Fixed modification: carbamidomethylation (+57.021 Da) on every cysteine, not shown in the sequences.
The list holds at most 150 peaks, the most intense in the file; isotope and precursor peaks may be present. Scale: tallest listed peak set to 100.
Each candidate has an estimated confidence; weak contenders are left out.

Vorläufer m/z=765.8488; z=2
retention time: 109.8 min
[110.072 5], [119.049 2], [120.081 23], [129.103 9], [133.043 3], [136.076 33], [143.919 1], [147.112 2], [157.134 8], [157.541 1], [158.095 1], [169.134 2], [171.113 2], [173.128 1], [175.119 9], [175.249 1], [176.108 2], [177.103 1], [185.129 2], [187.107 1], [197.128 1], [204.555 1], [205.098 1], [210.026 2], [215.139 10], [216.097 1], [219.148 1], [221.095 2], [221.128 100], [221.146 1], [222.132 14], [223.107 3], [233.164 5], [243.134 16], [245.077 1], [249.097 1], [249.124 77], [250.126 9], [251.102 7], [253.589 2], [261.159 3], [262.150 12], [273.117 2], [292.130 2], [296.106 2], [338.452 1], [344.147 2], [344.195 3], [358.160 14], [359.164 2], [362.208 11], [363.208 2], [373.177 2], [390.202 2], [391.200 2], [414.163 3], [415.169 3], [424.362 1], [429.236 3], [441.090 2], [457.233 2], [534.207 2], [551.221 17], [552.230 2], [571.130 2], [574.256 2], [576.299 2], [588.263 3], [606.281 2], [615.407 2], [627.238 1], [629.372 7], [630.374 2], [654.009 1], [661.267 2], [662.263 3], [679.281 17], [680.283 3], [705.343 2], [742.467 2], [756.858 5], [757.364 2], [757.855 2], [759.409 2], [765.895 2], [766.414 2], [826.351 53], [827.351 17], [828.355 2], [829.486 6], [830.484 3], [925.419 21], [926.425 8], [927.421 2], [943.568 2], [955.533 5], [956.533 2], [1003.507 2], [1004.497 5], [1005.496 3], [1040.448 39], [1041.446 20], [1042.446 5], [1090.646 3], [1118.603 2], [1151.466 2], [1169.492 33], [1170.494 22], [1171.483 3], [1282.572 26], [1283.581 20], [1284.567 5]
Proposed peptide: TFLEDVFQCESR (firm, 99%)
Mods: only the fixed ones
Molecular formula: C66H99N17O23S
Error: +0.7 ppm
Matched intensity: 76%
Bonds covered: 9 of 11
Source protein: C2 domain-containing protein (NEMVEDRAFT_v1g50268, A7SHC0)
Species: Nematostella vectensis
Precursor neutral mass: 1529.683 Da
Order not shown by the fragments: T1-F2, C9-E10
Peak annotations: 221.13 a2 | 249.12 b2 | 826.35 y6 | 1040.45 y8 | 1169.49 y9 | 1282.57 y10 | 120.08 imm(F) | 1170.49 y9 13C | 925.42 y7 | 1041.45 y8 13C | 1283.58 y10 13C | 679.28 y5 | 827.35 y6 13C | 551.22 y4 | 243.13 int(LE) | 222.13 a2 13C | 358.16 int(LED) | 262.15 y2 | 362.21 b3 | 215.14 int(LE-28) | 175.12 y1 | 250.13 b2 13C | 926.43 y7 13C | 1042.45 y8 13C2 | 233.16 int(FL-28) | 133.04 imm(C(cam)) | 588.26 b5-18 | 680.28 y5 13C | 261.16 int(FL) | 662.26 y5-17 | 344.20 b3-18 | 1151.47 y9-18 | 344.15 int(EDV) | 606.28 b5 | 363.21 b3 13C | 359.16 int(LED) 13C | 661.27 y5-18 | 927.42 y7 13C2 | 828.36 y6 13C2 | 705.34 b6 | 373.18 y3-18 | 390.20 int(FLE) | 158.10 y1-17 | 245.08 int(ED)

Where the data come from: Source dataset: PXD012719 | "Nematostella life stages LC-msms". Derived from Nematostella vectensis. Digested with trypsin. The peptide ions were fragmented by HCD; the mass spectrometer was Q Exactive.